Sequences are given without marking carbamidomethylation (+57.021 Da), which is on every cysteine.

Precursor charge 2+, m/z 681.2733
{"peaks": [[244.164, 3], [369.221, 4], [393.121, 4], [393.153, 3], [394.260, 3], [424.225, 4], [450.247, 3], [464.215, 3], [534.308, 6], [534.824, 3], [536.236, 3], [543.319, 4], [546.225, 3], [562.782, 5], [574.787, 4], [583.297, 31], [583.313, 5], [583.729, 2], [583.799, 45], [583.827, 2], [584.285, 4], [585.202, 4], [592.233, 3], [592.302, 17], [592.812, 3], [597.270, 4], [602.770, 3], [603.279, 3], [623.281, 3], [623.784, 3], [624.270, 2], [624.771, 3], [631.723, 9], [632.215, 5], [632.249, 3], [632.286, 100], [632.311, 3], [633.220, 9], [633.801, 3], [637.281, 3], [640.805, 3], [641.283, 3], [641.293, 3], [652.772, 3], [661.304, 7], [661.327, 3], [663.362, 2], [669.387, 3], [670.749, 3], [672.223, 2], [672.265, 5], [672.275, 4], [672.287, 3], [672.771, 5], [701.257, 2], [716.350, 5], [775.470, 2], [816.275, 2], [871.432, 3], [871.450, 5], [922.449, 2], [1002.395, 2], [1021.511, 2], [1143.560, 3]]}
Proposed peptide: S[Phospho]RS[Phospho]PIIHS[Phospho]PK (0.55)
Neutral mass: 1360.532 Da
Assignments: y2 at 244.164; b3-H3PO4 at 393.121; y3-H2O at 393.153; y4-H3PO4 at 450.247; prec-H3PO4^2 at 632.286; y5 at 661.304; prec-H2O^2 at 672.265; prec-NH3^2 at 672.771; b6-H3PO4 at 716.350; y7 at 871.450

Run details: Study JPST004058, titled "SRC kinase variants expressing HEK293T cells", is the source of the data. Sample source (organism): Homo sapiens. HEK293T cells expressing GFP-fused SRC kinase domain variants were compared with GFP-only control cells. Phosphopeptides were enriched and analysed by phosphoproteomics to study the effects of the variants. Recorded for this sample: strain: HEK293T; material: cell lysate; extract: TiO2 phosphopeptide enrichment. Enzyme: trypsin.